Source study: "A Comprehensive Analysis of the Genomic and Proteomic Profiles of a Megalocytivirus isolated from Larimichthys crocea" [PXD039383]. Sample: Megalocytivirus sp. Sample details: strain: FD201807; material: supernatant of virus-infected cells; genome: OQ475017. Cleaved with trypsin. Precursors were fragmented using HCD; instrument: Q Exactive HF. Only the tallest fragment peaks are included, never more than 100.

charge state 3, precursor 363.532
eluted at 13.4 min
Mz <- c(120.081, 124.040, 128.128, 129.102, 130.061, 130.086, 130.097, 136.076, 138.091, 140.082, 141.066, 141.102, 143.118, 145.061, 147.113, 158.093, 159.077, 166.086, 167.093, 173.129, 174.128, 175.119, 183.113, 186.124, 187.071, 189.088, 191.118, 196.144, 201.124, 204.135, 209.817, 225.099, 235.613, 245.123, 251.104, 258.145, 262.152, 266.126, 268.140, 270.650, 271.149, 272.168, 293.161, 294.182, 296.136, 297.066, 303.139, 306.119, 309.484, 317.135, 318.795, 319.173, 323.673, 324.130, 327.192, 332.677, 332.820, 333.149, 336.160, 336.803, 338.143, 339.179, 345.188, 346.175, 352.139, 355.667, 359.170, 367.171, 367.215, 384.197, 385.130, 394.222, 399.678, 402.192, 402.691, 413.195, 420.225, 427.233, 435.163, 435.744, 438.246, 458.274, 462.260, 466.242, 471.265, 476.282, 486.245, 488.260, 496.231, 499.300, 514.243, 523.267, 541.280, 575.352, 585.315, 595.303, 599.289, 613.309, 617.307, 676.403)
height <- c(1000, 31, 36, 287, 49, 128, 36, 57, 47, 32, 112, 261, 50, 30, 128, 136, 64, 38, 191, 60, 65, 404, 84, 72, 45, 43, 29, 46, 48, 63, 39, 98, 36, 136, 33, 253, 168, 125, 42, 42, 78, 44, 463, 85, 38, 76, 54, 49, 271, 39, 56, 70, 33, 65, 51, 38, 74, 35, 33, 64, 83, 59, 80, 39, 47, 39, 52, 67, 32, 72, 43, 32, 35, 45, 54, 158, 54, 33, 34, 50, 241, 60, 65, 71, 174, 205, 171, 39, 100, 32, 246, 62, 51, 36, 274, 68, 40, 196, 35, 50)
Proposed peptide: FAH(+57.02)TVITSR
Confidence in the match: very likely
Alternative assignments: -
PTMs: carbamidomethylation on H3; Molecular formula: C48H77N15O14; Monoisotopic mass: 1087.5774 Da; Matched intensity: 41%; Bond coverage: 7 of 8; Protein's organism: Bos taurus; Order taken from the database: I6-T7
Peak assignments: 120.081 imm. F; 175.119 y1; 585.315 a5; 514.243 b4; 476.282 y4; 613.309 b5; 471.265 y8++; 486.245 a4; 262.152 y2; 413.195 b3; 158.093 y1-NH3; 245.123 y2-NH3; 496.231 b4-H2O; 345.188 y3-H2O; 466.242 int(AH(+57.02)TV); 595.303 b5-H2O; 367.171 int(AH(+57.02)T); 462.260 y8-H2O++; 458.274 y4-H2O; 676.403 y6; 435.744 y7++; 346.175 y3-NH3; 575.352 y5; 427.233 y7-NH3++; 191.118 a2